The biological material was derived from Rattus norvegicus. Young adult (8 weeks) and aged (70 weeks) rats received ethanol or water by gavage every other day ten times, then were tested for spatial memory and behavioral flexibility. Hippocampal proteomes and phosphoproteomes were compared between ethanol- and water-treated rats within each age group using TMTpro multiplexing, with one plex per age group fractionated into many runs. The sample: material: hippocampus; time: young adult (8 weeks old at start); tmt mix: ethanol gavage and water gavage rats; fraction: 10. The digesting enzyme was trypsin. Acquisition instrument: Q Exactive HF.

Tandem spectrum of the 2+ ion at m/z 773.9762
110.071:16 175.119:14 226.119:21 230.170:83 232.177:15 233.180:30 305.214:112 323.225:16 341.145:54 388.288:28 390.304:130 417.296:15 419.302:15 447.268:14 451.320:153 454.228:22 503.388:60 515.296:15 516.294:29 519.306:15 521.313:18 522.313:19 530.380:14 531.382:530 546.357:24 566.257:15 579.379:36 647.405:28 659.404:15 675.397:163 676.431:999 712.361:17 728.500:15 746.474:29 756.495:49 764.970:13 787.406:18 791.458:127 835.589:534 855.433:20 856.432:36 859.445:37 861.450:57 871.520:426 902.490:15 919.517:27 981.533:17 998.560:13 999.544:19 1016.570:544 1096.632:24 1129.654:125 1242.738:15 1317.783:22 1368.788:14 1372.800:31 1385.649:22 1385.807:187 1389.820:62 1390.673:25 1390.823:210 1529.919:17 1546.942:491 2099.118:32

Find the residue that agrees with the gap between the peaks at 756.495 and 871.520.
The gap amounts to 115.025; the matching residue is aspartate (D) at residue mass 115.027.

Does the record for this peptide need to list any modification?
Yes, the peptide bears a TMTpro tag on the N-terminus and a TMTpro tag on K8.

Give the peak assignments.
226.119 -> internal PQ; 305.214 -> tag ion; 341.145 -> internal PQD; 390.304 -> a1; 451.320 -> y1; 454.228 -> internal LPQD; 503.388 -> a2; 531.382 -> b2; 566.257 -> internal PQDPQ; 579.379 -> y2; 659.404 -> y3-NH3; 676.431 -> y3; 728.500 -> a4; 756.495 -> b4; 764.970 -> p-H2O^2+; 791.458 -> y4; 871.520 -> b5; 902.490 -> y5-NH3; 919.517 -> y5; 998.560 -> y6-H2O; 999.544 -> y6-NH3; 1016.570 -> y6; 1096.632 -> b7; 1129.654 -> y7; 1546.942 -> p

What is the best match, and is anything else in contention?
(tmtpro)-LLPQDPQK(tmtpro), probability 99%

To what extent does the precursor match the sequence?
Taking 773.9761 as the calculated m/z, the error equals +0.2 ppm.

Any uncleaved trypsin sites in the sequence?
No missed cleavages.

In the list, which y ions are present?
y1, y2, y3, y4, y5, y6 and y7.